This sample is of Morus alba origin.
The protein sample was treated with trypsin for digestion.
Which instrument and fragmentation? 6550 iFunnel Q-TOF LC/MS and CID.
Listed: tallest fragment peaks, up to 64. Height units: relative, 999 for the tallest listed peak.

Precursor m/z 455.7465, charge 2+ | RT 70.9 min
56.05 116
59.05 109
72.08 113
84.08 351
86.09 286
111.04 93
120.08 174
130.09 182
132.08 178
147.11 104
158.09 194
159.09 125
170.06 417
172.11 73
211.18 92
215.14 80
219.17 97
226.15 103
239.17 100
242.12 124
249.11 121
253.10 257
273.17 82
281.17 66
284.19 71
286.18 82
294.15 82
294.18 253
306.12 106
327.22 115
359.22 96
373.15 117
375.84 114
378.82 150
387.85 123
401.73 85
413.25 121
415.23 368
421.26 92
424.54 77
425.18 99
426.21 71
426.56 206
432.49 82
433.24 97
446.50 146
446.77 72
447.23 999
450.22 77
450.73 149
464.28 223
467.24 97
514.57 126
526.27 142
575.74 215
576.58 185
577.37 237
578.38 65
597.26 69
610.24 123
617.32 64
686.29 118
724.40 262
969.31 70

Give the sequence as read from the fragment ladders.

Neutral mass 909.478 Da (precursor m/z 455.7465, 2+).

Start at 19.018 (water plus a proton) and follow the y series from the C-terminus:
y1 147.11: +128.09 = K
y2 294.18: +147.07 = F
y4 464.28: +170.10 = tentatively A + V, or G + L/I, order unknown
y5 577.37: +113.09 = L/I
y6 724.40: +147.03 = M(+15.99)
The whole peptide (MH+) lies 186.09 above the last y ion, matching W

Together the steps give WM(+15.99)L[170.10]FK, with each open stretch written as its mass. L stands for leucine or isoleucine, which have the same mass.

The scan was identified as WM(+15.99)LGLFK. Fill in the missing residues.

GL weighs 170.106, for the gap of 170.10.
Its calculated mass is 909.478 Da, and the precursor gives 909.478.

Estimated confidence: 0.99
Fragment annotation:
ion	m/z
imm. K-NH3	84.08
imm. L/I	86.09
y1-NH3	130.09
y1	147.11
imm. W	159.09
y2	294.18
a2	306.12
precursor-NH3^2	447.23
y4	464.28
y5	577.37
y6	724.40